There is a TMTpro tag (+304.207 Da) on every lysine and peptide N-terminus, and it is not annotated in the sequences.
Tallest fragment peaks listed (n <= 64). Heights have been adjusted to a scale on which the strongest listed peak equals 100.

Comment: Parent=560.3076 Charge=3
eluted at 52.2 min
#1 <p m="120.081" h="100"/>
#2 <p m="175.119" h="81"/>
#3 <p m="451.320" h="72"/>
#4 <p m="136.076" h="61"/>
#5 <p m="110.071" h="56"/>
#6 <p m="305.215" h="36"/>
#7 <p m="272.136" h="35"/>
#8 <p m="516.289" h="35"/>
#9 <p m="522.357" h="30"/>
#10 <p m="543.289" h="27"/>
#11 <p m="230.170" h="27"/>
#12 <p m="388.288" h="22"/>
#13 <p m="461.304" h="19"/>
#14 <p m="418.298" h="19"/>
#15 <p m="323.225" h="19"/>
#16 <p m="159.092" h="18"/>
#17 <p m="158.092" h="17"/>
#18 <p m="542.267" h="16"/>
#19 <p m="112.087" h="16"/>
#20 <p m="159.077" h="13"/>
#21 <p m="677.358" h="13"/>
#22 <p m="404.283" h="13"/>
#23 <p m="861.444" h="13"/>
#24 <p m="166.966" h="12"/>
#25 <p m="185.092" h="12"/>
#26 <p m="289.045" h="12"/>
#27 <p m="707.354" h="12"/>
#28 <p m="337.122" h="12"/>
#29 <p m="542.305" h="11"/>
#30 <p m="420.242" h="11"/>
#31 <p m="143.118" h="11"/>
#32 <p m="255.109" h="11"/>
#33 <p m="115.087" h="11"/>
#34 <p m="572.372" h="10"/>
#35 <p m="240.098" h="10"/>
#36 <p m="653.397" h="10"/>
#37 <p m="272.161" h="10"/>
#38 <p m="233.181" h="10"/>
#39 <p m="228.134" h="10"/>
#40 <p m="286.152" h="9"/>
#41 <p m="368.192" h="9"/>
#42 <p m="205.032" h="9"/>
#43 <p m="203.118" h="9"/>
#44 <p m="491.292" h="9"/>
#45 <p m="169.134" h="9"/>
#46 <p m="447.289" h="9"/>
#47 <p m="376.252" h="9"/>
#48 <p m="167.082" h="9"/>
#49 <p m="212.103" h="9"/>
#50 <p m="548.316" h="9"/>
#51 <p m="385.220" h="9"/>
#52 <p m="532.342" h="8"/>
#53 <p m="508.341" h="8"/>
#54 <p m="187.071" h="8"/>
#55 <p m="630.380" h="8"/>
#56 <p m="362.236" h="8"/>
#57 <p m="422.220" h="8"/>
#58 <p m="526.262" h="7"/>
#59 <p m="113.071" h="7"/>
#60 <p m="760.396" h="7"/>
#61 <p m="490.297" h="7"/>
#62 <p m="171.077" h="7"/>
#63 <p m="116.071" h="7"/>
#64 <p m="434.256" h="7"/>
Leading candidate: WGETTFMAK [confident, 99%]
Formula: C65[13C]14H121N13[15N]4O20S
Calculated mass: 1677.9046 Da
Error: -2.1 ppm
Matched intensity: 28%
Backbone bonds with an ion: 6 of 8
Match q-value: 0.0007
Residues whose order the peaks leave open: T4-F6
Ions assigned: 120.08: imm(F) | 159.09: imm(W) | 305.22: intact tag | 451.32: y1+ | 491.29: b1+ | 522.36: y2+ | 548.32: b2+ | 653.40: y3+ | 677.36: b3+ | 760.40: b4-H2O+ | 861.44: b5-H2O+

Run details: Species: Homo sapiens. Conditions of this sample: strain: LNCaP; material: nuclear lysate. Cleaved with trypsin. Instrument used: Orbitrap Exploris 480. Fragmentation used: HCD.